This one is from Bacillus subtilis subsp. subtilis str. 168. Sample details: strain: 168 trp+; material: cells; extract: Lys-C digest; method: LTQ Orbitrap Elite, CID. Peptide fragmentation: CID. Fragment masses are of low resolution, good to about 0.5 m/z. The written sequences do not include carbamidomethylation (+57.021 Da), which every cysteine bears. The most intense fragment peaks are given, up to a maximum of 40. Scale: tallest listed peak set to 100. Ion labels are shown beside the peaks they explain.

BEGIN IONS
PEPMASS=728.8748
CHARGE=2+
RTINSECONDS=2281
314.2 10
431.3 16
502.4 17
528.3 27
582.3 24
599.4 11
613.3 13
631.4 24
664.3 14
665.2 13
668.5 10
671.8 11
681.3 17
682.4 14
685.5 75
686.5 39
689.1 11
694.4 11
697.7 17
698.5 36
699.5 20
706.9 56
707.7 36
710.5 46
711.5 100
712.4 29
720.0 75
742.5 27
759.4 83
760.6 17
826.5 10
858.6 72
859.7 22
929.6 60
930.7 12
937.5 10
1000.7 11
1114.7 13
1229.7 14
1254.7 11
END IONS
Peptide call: unassigned
Observed mass: 1455.735 Da